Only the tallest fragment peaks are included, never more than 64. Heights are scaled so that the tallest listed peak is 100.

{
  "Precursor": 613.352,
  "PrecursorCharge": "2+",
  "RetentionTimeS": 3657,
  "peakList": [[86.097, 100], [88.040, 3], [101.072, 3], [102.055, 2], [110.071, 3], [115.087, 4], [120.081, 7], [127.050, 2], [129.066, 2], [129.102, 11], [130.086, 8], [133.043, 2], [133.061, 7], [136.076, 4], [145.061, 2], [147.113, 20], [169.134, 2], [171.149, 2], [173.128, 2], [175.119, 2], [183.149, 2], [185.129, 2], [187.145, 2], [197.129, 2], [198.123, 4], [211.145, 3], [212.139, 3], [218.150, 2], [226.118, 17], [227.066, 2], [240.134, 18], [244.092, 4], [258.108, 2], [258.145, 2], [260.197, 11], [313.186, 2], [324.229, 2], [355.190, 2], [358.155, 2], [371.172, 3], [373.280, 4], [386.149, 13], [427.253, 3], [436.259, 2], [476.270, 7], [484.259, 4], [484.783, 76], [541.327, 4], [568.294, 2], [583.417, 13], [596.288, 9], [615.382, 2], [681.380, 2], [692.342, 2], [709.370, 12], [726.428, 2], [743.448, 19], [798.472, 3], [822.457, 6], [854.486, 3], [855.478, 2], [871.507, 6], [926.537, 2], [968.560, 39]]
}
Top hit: GSLPQC[Carbamidomethyl]PIIIK (confidence 65%); GSIPQC[Carbamidomethyl]PIIIK (confidence 35%)
The sequence fits with Ile and with Leu.
Fragment assignments (top candidate):
ion	m/z
y1	147.113
y2	260.197
y3	373.280
y5	583.417
y6	743.448
y7	871.507
y7^2	436.259
y8	968.560
y8^2	484.783
y9^2	541.327
b2	145.061
b3	258.145
y1-H2O	129.102
y1-NH3	130.086
y6-NH3	726.428
y7-NH3	854.486
y8-NH3^2	476.270
b2-H2O	127.050
b3-H2O	240.134
internal LP-CO	183.149
internal PQ-CO	198.123
internal LP	211.145
internal PQ	226.118
internal PII	324.229
internal C[Carbamidomethyl]PI	371.172
internal PQC[Carbamidomethyl]	386.149
internal C[Carbamidomethyl]PII	484.259
internal PQC[Carbamidomethyl]PI	596.288
internal PQC[Carbamidomethyl]PII	709.370
L/I immonium	86.097
Q immonium	101.072
C(cam) immonium	133.043

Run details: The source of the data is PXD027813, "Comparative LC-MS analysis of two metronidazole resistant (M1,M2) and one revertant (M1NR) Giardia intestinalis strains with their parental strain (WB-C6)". The sample under study is from Giardia lamblia ATCC 50803. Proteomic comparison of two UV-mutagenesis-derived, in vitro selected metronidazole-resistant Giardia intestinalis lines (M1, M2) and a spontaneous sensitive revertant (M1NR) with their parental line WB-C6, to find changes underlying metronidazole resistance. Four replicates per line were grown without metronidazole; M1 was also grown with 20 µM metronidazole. Conditions of this sample: material: trophozoite cells; medium: TYI-S-33; strain: WB-C6; genotype: parental, metronidazole sensitive. Proteolysis was carried out with trypsin. Peptides were fragmented with HCD and the spectra were recorded on Q Exactive Plus.